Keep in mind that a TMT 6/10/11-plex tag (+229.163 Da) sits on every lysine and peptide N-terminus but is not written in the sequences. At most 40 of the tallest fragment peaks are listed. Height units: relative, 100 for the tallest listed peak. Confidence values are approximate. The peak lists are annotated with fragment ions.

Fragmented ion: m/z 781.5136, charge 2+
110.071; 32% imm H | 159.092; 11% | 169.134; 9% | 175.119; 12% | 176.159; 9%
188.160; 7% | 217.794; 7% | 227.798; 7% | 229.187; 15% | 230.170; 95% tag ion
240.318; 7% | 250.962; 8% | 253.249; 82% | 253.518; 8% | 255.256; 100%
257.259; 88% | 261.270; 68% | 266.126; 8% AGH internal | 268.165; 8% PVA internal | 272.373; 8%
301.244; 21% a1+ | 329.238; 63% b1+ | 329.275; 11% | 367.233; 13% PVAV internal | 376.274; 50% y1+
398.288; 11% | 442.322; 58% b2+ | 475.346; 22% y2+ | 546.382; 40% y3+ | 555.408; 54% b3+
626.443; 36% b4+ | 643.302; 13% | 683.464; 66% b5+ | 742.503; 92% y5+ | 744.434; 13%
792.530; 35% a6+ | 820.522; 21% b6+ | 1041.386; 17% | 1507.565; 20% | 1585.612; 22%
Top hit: VILAGHPVAVK
ID confidence: 99%
Molecular formula: C68[13C]8H130N16[15N]2O16 | Calculated monoisotopic mass: 1561.0121 Da | Mass error: +0.3 ppm | From protein: Cupin type-1 domain-containing protein (KIW84_055578, A0A9D4WW22) | Protein's organism: Pisum sativum | Measured neutral mass: 1561.013 Da | Specificity: one end was not made by the enzyme

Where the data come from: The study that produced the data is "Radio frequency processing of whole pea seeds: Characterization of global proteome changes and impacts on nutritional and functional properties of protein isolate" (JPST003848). Taxonomy: Lathyrus oleraceus subsp. oleraceus. Recorded for this sample: material: seed protein isolate. The peptides result from digestion with trypsin. MS used: Q Exactive.